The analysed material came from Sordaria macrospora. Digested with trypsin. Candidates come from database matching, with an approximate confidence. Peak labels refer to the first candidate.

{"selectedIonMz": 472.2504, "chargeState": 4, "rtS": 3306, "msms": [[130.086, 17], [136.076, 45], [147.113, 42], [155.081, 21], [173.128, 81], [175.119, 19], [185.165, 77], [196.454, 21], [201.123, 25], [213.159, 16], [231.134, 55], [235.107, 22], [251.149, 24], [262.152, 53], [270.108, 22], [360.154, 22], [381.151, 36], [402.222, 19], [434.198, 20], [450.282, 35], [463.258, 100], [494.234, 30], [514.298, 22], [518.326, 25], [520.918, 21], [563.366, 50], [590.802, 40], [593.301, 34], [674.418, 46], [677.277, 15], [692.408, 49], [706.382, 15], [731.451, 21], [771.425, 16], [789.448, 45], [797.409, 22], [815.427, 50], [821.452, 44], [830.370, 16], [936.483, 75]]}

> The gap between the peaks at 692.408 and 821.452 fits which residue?
The residue matching the gap of 129.044 is glutamate (E), residue mass 129.043.

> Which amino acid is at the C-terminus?
Lysine [K].

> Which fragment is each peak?
147.113 = y1, 450.282 = y3, 563.366 = y4, 692.408 = y5, 821.452 = y6, 936.483 = y7, 590.802 = y9^2+, 520.918 = y13^3+, 213.159 = b2, 706.382 = b7, 402.222 = b8^2+, 130.086 = y1-17, 185.165 = a2, 360.154 = DPF internal, 381.151 = HGAD internal

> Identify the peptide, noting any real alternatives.
* IVLHGADPFDEEIFRK (confidence 99%)

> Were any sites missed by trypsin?
1, located after R15.